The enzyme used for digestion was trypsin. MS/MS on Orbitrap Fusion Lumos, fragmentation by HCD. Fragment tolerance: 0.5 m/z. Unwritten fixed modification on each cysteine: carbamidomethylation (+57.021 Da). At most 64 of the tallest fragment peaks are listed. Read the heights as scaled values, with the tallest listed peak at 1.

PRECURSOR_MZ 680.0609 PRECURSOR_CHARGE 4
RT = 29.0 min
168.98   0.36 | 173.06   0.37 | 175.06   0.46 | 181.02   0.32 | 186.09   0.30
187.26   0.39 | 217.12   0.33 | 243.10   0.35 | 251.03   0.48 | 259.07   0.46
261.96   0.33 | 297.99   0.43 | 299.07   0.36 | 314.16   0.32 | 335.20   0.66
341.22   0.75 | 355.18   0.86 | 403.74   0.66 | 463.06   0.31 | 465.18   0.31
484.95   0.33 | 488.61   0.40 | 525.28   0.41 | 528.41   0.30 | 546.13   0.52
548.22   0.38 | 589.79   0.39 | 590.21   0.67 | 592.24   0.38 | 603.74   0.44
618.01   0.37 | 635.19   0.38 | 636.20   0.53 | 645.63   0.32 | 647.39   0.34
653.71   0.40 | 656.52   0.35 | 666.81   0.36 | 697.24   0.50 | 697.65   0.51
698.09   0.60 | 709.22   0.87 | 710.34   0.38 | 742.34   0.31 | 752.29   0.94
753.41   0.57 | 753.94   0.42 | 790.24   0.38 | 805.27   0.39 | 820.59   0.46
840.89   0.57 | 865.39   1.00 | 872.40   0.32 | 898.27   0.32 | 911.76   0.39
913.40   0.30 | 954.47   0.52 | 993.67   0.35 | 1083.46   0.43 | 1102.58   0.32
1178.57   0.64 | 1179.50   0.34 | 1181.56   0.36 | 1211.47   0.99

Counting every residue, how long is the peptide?
Residues: 21.

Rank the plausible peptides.
CTQRYPFEELSQGQQLCKECR
Certainty: confident, 99%
Alternatives: none found

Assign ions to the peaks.
865.39  y6+
1211.47  b9+
752.29  y5+
709.22  b5+
355.18  b5++
335.20  y2+
403.74  b6++
1178.57  y9+
753.41  y5+ isotope
546.13  b4+ or y13+++
697.24  y11++
175.06  y1+
753.94  y12++
653.71  y10++
592.24  y4+
710.34  b5+ isotope
1179.50  y9+ isotope
261.96  b2+